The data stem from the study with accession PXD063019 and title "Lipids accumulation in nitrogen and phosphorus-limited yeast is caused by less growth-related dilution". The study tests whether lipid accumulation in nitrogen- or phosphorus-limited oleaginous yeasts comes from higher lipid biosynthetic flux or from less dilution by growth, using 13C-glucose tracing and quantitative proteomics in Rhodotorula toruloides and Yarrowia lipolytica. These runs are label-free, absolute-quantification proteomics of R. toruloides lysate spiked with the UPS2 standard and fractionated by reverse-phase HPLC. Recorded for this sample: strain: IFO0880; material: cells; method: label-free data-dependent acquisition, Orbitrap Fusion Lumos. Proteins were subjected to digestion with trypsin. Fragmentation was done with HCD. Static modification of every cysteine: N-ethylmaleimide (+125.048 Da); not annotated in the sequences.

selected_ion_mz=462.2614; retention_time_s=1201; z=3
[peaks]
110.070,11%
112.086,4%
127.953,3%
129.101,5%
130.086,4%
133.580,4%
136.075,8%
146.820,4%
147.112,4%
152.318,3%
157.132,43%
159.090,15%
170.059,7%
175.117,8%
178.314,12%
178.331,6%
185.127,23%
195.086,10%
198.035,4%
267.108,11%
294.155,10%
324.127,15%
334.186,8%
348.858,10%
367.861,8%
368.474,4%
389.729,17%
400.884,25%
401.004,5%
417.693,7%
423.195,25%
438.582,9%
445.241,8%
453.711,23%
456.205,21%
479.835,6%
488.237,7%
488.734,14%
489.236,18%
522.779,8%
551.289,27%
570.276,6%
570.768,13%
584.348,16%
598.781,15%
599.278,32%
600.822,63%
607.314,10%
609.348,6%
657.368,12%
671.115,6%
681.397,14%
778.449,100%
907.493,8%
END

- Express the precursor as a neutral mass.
  Neutral mass = 3 × (m/z − 1.00728) = 1383.762 Da.

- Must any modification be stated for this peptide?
  None.

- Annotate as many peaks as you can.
  147.112  y1
584.348  y5
681.397  y6
778.449  y7
389.729  y7^2+
907.493  y8
522.779  y9^2+
551.289  y10^2+
367.861  y10^3+
600.822  y11^2+
400.884  y11^3+
657.368  y12^2+
438.582  y12^3+
185.127  b2
607.314  b6
129.101  y1-H2O
130.086  y1-NH3
445.241  y8-H2O^2+
157.132  a2
195.086  internal-GH
267.108  internal-HE
294.155  internal-VGH
324.127  internal-GHE
423.195  internal-VGHE
110.070  imm H
112.086  imm R-NH3

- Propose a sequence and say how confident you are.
  ALVGHEPPPRPSK [99%]